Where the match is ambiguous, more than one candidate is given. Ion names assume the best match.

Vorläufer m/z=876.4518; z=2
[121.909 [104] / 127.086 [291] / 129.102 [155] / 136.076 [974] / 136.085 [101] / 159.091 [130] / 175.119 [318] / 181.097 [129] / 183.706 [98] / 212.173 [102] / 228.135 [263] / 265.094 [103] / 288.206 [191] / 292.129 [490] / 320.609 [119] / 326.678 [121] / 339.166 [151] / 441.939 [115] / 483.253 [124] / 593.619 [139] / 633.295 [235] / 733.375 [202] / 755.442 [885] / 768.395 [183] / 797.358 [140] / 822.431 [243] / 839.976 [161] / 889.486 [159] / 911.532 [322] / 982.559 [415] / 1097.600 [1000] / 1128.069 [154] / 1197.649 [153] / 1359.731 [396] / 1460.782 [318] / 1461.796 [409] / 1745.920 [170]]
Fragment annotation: 175.119 = y1, 755.442 = y6, 911.532 = y8, 982.559 = y9, 1097.600 = y10, 1359.731 = y12, 1460.782 = y13, 292.129 = b2, 228.135 = int AGV, 136.076 = imm(Y), 1461.796 = y13 M+1
Call: YQTYVDAGVPE[Carbamidomethyl]LLAR
Certainty: leaning
Measured neutral mass: 1750.889 Da

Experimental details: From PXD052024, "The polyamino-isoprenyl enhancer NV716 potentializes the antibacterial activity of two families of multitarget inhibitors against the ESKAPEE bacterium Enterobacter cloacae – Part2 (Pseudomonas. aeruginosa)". Species of origin: Pseudomonas aeruginosa BWHPSA046. Recorded for this sample: strain: PAO1; material: total cell lysate; extract: streptavidin enrichment of desthiobiotin-clicked proteins. The enzyme used for digestion was trypsin. Acquisition was done on Q Exactive Plus. These are deconvoluted peaks, so an ion of higher charge, the precursor included, can appear at its 1+ m/z.